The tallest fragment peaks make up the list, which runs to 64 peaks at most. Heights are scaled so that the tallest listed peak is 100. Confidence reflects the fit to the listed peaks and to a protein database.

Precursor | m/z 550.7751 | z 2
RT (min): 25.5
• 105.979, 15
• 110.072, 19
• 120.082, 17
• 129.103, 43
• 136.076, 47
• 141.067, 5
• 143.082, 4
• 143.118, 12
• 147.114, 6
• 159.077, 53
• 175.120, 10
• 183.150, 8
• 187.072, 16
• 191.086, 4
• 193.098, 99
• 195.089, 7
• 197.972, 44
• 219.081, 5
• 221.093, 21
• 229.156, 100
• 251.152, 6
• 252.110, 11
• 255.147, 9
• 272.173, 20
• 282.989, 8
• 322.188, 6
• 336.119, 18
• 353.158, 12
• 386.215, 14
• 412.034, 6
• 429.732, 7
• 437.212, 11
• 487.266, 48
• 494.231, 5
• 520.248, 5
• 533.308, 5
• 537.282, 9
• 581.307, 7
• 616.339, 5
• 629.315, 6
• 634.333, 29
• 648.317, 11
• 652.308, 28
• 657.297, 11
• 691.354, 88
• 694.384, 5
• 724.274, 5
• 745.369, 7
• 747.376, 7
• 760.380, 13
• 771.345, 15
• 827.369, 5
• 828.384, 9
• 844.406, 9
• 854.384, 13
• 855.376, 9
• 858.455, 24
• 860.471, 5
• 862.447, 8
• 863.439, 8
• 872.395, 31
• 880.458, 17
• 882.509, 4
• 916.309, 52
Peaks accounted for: 110.072 is immonium H | 136.076 is immonium Y | 193.098 is a2 | 221.093 is b2 | 229.156 is y2 | 322.188 is internal ALH | 336.119 is b3 | 353.158 is internal HNT | 520.248 is b5 | 581.307 is y5 | 657.297 is b6 | 694.384 is y6 | 771.345 is b7 | 854.384 is b8-H2O | 855.376 is b8-NH3 | 862.447 is y8-H2O | 863.439 is y8-NH3 | 872.395 is b8 | 880.458 is y8
Peptide call: GYDALHNTPL
Estimated confidence: almost certain
Chemical formula: C49H73N13O16
Calculated mass: 1099.5298 Da
Error: +5.3 ppm
Explained intensity: 39%
Cleavages seen: 7 of 9
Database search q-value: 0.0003
Peptide ends: one end was not made by the enzyme
Residues the ladder does not order: G1-Y2, P9-L10

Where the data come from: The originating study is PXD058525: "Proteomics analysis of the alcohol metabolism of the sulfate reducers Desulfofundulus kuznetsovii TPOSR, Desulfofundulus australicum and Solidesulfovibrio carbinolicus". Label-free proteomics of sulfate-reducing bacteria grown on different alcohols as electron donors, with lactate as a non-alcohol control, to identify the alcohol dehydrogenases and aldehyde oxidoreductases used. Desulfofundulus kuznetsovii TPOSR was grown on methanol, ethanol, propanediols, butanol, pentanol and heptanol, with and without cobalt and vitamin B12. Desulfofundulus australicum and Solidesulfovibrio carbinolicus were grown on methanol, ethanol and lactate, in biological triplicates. Experimental condition: material: cells; genotype: wild type; treatment: electron donor: methanol; dose: 20 mM; medium: sulfate basal medium with cobalt and vitamin B12; time: mid-exponential phase. Digestion of the proteins employed trypsin. The peptide ions were fragmented by HCD; the mass spectrometer was Orbitrap Exploris 480.